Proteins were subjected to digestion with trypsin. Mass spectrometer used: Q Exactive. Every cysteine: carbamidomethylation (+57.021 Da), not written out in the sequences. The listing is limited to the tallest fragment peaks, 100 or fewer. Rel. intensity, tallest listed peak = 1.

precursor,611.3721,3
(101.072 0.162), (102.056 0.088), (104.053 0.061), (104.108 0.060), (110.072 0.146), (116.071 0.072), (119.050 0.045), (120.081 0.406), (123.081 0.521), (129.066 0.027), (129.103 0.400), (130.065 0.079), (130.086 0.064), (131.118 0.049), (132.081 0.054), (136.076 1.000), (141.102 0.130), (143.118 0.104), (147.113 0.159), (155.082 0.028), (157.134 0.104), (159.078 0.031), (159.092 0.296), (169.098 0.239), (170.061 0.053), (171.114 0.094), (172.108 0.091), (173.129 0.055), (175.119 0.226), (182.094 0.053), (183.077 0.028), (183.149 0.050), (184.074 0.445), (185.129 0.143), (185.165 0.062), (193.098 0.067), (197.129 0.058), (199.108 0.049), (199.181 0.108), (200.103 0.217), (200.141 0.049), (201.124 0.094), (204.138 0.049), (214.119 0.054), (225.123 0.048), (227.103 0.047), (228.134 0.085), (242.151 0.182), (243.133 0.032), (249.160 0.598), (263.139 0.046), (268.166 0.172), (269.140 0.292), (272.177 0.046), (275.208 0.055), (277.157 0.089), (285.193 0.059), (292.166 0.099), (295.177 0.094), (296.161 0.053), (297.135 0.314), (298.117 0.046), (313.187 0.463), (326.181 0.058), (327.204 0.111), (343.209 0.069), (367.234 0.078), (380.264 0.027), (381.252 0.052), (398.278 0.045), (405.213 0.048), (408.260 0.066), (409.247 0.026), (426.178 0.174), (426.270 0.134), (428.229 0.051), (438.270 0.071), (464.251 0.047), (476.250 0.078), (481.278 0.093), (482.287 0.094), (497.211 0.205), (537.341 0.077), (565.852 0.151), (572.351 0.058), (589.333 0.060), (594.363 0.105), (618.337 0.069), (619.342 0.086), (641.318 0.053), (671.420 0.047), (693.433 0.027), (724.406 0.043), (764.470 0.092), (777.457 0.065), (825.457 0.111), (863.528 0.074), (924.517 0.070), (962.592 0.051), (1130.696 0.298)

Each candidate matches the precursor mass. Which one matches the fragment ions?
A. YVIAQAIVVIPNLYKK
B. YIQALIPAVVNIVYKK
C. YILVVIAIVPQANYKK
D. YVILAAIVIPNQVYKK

It is B, YIQALIPAVVNIVYKK. Totals of matched b and y ions: 6 for A, 13 for B, 4 for C and 5 for D.

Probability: 99%
Peak annotations: imm(Q) 101.072 | y1-H2O 129.103 | y1-NH3 130.086 | imm(Y) 136.076 | y1 147.113 | a2 249.160 | int(PAV) 268.166 | y2 275.208 | b2 277.157 | int(IQA) 313.187 | int(VNI) 327.204 | int(PAVV) 367.234 | int(IPAV) 381.252 | b3 405.213 | int(IQAL) 426.270 | y3 438.270 | b4 476.250 | int(PAVVN) 481.278 | y4 537.341 | y10++ 565.852 | b5 589.333 | int(PAVVNI) 594.363 | y6 764.470 | y7 863.528 | y8 962.592 | y10 1130.696